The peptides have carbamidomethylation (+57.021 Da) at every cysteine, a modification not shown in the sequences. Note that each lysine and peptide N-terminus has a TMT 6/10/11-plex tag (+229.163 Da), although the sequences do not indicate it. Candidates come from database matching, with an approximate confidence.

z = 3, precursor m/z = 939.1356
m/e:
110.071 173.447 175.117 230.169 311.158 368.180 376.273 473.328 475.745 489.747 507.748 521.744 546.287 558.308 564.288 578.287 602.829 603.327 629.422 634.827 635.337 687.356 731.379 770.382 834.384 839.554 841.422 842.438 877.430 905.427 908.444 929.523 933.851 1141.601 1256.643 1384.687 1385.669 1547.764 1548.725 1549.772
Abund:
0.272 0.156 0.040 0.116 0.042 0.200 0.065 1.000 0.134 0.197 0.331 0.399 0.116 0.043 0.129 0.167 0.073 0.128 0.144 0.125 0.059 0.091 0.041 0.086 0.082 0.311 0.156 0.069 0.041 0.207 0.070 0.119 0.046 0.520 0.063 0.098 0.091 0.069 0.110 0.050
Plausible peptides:
#1 AQEEM[Oxidation]AHLLYGADPDVVQPMTVR | 99%
Mods: oxidation on M5
Elemental formula: C119[13C]4H196N31[15N]O39S2
Error: -1.2 ppm
Intensity explained: 45%
Precursor neutral mass: 2814.385 Da
Assigned peaks: y1 at 175.117 | y5 at 603.327 | y6 at 731.379 | y8 at 929.523 | y10 at 1141.601 | y13 at 1384.687 | y14 at 1547.764 | b3 at 558.308 | b4 at 687.356 | b5 at 834.384 | b6 at 905.427 | b7^2 at 521.744 | b8^2 at 578.287 | b9^2 at 634.827 | b5-64 at 770.382 | b6-64 at 841.422 | b14-18^2 at 877.430 | imm. H at 110.071 | intact tag at 230.169

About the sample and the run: The sample originates from Arabidopsis thaliana. Conditions of this sample: material: seedling. Peptides were produced with trypsin as the protease. The spectra come from Q Exactive, and fragmentation was by HCD.